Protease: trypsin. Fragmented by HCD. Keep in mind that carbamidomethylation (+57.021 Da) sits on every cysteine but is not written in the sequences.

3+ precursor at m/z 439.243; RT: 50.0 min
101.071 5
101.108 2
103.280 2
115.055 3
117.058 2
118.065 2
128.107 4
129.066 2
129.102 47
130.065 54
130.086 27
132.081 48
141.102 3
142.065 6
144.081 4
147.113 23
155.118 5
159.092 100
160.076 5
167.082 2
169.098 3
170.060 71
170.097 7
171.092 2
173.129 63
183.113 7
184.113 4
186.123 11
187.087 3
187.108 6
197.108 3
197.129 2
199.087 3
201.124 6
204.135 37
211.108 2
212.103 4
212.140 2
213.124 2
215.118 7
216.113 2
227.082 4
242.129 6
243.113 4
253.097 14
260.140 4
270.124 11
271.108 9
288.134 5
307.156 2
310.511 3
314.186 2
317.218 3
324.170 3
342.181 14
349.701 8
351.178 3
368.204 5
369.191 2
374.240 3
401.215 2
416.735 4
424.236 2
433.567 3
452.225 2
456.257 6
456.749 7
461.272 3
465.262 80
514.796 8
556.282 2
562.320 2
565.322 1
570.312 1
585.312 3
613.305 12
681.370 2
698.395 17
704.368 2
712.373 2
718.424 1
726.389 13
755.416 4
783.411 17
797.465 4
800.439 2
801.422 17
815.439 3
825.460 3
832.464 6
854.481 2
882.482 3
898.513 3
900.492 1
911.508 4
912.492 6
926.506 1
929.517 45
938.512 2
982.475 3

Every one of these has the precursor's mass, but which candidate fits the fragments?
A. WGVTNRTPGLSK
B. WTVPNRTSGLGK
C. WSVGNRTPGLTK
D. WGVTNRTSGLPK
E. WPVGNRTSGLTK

WTVPNRTSGLGK, listed as B.

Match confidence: secure, 99%
Marked peaks:
ion	m/z
imm. K	101.108
y1-H2O+	129.102
y1-NH3+	130.086
y1+	147.113
imm. W	159.092
internal TV-CO	173.129
internal TV-H2O	183.113
y2-H2O+	186.123
y2-NH3+	187.108
internal VP	197.129
internal TV	201.124
y2+	204.135
internal PN	212.103
a2+	260.140
b2-H2O+	270.124
b2+	288.134
y9+++	310.511
y3+	317.218
internal PNR	368.204
b3-H2O+	369.191
y4+	374.240
y8++	416.735
prec-NH3+++	433.567
y9-H2O++	456.257
y9-NH3++	456.749
y5+	461.272
y9++	465.262
y10++	514.796
internal PNRTS	556.282
y6+	562.320
y11++	565.322
b11++	585.312
internal PNRTSG	613.305
y7+	718.424
y8-NH3+	815.439
y8+	832.464
y9-H2O+	911.508
y9-NH3+	912.492
y9+	929.517
b9-NH3+	982.475